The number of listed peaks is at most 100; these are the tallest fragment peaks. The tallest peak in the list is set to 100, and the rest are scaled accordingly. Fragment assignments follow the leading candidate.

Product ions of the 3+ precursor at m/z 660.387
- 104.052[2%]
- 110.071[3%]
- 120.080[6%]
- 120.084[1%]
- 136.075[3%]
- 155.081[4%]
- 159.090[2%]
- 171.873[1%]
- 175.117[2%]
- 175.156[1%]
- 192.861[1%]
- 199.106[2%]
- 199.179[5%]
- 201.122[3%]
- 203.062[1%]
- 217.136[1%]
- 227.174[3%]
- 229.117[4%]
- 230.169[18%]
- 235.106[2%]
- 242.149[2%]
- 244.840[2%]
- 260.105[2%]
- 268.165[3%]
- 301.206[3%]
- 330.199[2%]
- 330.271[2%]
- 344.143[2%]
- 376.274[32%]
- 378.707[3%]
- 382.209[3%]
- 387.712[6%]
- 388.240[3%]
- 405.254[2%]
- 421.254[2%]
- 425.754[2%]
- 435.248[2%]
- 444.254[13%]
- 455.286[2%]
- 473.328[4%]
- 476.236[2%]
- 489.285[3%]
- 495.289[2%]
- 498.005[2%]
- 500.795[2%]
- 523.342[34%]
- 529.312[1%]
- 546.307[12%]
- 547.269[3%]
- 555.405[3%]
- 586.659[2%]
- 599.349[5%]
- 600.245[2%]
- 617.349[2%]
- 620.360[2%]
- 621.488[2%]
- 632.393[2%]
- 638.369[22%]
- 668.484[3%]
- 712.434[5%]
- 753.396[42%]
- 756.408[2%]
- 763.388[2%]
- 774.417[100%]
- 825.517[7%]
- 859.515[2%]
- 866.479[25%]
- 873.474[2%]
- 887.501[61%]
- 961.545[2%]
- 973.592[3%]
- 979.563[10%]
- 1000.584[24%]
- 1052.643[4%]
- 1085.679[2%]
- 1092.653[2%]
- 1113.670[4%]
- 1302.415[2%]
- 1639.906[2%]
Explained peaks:
376.274 y1
523.342 y2
638.369 y3
753.396 y4
866.479 y5
979.563 y6
1092.653 y7
301.206 b1
388.240 b2
489.285 b3
546.307 b4
774.417 b6
887.501 b7
1000.584 b8
1113.670 b9
620.360 y3-H2O
961.545 y6-H2O
756.408 b6-H2O
1085.679 a9
199.179 internal LL-CO
201.122 internal ID-CO
227.174 internal LL
229.117 internal ID
344.143 internal LDD
455.286 internal IDLL
120.080 imm F
230.169 intact tag
Peptide call: [TMT6plex]-ASTGIDLLLLDDFK[TMT6plex], almost certain
Modified residues: a TMT 6/10/11-plex tag on the N-terminus and a TMT 6/10/11-plex tag on K14
Formula: C85[13C]8H153N17[15N]2O27
Bonds covered: 12 of 13
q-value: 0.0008
Observed mass: 1978.139 Da
Stretches of unproven order: I5-D6

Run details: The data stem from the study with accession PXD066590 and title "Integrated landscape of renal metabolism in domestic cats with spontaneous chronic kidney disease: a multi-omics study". Species: Felis catus. Recorded for this sample: material: kidney cortex. Enzymatic digestion was performed using trypsin. Instrument used: Orbitrap Fusion Lumos.